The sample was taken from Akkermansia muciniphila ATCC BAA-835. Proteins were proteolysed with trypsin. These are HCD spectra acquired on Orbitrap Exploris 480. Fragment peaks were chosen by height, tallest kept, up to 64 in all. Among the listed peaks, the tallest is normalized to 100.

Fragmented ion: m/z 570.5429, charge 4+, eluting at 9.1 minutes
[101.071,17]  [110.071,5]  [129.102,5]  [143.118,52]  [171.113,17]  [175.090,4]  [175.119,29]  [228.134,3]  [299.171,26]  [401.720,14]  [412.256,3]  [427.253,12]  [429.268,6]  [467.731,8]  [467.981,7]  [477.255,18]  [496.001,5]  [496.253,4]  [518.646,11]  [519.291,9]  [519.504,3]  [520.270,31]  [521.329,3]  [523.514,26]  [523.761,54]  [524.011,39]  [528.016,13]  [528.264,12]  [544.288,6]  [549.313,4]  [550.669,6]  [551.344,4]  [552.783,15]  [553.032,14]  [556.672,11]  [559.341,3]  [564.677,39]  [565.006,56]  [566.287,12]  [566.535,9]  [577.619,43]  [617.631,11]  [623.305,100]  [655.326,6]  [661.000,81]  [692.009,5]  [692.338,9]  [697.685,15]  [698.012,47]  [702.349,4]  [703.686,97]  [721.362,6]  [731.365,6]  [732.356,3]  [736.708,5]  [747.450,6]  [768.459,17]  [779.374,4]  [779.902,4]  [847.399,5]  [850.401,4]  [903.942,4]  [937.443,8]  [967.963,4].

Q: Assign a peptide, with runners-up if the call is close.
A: AVQLHGDEGRETVRPDESKR (confidence 99%)

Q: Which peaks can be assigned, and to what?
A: 101.07 (imm. Q) | 110.07 (imm. H) | 143.12 (a(2)) | 171.11 (b(2)) | 175.12 (y(1)) | 228.13 (internal VQ) | 299.17 (b(3)) | 412.26 (b(4)) | 477.26 (y(12)+++) | 496.00 (y(17)++++) | 496.25 (y(17)++++ isotope) | 519.29 (y(4)) | 520.27 (y(13)+++) | 528.02 (y(18)++++) | 528.26 (y(18)++++ isotope) | 549.31 (b(5)) | 552.78 (y(19)++++) | 553.03 (y(19)++++ isotope) | 566.29 (prec-NH3++++) | 566.54 (prec-NH3++++ isotope) | 577.62 (y(15)+++) | 623.31 (y(16)+++) | 661.00 (y(17)+++) | 702.35 (b(19)+++) | 703.69 (y(18)+++) | 721.36 (b(7)) | 731.37 (y(6)) | 736.71 (y(19)+++) | 779.90 (y(13)++) | 850.40 (b(8))